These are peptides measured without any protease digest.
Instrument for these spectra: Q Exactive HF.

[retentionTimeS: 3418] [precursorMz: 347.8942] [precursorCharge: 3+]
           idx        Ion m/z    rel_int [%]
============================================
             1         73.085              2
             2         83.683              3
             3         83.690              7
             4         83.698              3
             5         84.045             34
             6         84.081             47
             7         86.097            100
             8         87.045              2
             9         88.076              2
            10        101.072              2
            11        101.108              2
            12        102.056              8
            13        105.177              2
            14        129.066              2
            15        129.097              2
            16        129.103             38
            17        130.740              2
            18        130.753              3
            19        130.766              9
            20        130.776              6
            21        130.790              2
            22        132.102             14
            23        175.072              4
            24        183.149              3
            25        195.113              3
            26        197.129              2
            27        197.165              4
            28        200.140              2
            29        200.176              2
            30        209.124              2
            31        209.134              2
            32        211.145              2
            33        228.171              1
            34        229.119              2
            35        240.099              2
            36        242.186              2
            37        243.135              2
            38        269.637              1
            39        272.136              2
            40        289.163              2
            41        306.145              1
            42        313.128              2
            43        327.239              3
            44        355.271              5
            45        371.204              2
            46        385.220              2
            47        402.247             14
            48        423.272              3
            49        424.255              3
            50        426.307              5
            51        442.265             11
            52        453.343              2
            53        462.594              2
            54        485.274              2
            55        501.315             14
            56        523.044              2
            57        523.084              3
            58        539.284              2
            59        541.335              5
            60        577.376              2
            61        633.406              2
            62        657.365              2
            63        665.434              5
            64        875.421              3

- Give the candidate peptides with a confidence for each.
  KLLAKVEQL
Match probability: 98%
Not ruled out: none found

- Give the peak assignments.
  E-18 immonium = 84.045, K-17 immonium = 84.081, L/I immonium = 86.097, Q immonium = 101.072, a_1 = 101.108, E immonium = 102.056, y_1 = 132.102, b_2 = 242.186, y_2-17 = 243.135, b_6^2 = 327.239, b_3 = 355.271, b_4 = 426.307, int KVEQ = 485.274
Probable co-eluting peptide: KVVDVVRNL, 3+, precursor 347.88. Ions: b_2 = 228.171, y_3 = 402.247, b_4 = 442.265, y_4 = 501.315, b_5 = 541.335